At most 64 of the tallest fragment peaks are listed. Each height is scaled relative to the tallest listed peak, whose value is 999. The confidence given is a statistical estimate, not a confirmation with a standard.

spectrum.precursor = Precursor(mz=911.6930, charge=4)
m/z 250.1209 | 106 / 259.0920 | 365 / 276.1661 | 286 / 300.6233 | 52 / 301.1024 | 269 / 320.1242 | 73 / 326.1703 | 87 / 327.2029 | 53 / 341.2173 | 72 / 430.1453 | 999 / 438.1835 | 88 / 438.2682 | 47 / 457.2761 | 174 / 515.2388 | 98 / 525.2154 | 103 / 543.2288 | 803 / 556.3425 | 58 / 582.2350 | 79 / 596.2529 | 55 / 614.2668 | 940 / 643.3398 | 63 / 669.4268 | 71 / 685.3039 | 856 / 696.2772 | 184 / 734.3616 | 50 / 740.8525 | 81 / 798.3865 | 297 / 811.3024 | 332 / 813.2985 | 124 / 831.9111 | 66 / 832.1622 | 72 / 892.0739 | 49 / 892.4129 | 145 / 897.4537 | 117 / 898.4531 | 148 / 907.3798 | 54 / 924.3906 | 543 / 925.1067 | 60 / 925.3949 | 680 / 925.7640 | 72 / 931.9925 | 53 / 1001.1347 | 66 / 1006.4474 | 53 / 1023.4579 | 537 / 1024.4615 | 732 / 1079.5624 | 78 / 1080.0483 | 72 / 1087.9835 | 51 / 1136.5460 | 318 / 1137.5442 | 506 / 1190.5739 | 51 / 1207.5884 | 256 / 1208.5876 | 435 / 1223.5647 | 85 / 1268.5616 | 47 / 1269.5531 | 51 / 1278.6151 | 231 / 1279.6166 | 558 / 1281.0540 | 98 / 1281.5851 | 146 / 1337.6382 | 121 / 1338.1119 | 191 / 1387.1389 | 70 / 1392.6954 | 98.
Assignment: GFDPLLN[Deamidated]LVLDGTIEYMRDPDDQYKLTEDTR
Conf.: low, 55%
Not ruled out: GFDPLLNLVLDGTIEYMRDPDDQYKLTEDTR with an M+1 precursor [very low, 25%]
The 1 Da shift has two readings: isotope or deamidation.
Explained peaks (first sequence):
y2: 276.1661
b3: 320.1242
b6: 643.3398
y6: 734.3616
y12^2: 740.8525
y28^4: 831.9111
y28^4 13C: 832.1622
y22^3: 892.0739
y22^3 13C: 892.4129
y23^3: 925.1067
y25^3: 1001.1347
y16^2: 1023.4579
y17^2: 1087.9835
y9-NH3: 1136.5460
y20^2: 1223.5647
y21^2: 1281.0540
y22^2: 1337.6382
y23^2: 1387.1389

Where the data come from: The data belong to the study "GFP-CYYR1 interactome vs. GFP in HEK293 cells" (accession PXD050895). The sample material stems from Homo sapiens. The sample: strain: HEK293; material: cell lysate; extract: GFP-Trap affinity pull-down. Digestion was done with trypsin. MS/MS on Q Exactive HF-X, fragmentation by HCD.